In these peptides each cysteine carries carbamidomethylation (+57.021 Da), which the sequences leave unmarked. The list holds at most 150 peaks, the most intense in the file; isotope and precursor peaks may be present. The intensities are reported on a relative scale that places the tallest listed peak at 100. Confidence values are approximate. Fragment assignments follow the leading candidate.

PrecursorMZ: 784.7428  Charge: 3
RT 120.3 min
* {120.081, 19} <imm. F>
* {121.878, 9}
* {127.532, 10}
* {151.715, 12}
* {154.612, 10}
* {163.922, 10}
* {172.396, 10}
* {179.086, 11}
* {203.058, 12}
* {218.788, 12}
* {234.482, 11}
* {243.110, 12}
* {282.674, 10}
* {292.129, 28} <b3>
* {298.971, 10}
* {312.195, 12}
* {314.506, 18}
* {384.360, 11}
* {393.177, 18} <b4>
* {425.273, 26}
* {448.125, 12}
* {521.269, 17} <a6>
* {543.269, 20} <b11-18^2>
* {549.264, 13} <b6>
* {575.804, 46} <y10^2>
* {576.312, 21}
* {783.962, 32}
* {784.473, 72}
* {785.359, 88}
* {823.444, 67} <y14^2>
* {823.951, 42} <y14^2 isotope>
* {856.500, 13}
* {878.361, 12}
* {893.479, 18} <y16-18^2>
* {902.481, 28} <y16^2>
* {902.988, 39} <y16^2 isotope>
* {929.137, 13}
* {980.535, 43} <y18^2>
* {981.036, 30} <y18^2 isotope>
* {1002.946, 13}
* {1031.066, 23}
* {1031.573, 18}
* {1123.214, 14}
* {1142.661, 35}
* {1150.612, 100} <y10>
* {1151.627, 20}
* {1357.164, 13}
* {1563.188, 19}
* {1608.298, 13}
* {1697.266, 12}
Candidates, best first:
#1 SGFTGVGTPK[+100.0160]AVPEALIDHVEK 40%
#2 anything else 60%
Neutral mass: 2351.207 Da

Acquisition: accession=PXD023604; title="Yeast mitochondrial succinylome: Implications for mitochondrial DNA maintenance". In terms of species, the sample is from Saccharomyces cerevisiae. Conditions of this sample: material: mitochondria (mitoplasts); genotype: wild type; extract: anti-succinyllysine enrichment. Proteins were cut into peptides with trypsin. How were the spectra acquired? On LTQ Orbitrap Elite, using HCD.